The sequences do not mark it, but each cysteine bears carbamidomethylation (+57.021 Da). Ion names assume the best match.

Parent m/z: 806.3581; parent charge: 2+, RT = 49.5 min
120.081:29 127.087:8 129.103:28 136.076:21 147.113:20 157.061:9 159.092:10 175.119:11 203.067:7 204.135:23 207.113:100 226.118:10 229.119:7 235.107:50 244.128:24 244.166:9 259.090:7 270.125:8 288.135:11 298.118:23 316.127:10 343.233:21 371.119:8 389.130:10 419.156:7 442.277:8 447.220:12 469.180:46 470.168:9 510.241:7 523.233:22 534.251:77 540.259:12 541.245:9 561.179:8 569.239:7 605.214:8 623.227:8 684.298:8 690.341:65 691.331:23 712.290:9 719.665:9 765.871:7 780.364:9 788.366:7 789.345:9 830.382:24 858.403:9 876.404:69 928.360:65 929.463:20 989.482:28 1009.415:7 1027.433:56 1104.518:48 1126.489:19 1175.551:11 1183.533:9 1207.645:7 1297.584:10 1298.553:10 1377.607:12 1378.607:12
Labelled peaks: Imm-F at 120.081; y1-H2O at 129.103; y1 at 147.113; int. SD at 203.067; y2 at 204.135; a2 at 207.113; int. GVS-H2O at 226.118; int. DL at 229.119; b2 at 235.107; int. GVS at 244.128; int. SDAD at 389.130; b4-H2O at 419.156; y5 at 447.220; y6 at 534.251; b6-H2O at 605.214; b6 at 623.227; y8 at 690.341; b8-H2O at 789.345; y10-H2O at 858.403; y10 at 876.404; y11 at 989.482; y12 at 1104.518; y13 at 1175.551; y15 at 1377.607; y15 M+1 at 1378.607
Peptide matches:
* SFSDADLADGVSGGEGK, 99%
Error: -2.7 ppm
Bonds covered: 10 of 16
From protein: CD99 antigen (CD99, P14209)
Residues: 89-105
Species: Homo sapiens
Residues whose order the peaks leave open: S1-F2, S3-D4, A8-D9, G10-V11, G13-E15

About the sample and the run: The sample was obtained from Homo sapiens. Recorded for this sample: strain: LoVo. Ion dissociation was performed by HCD.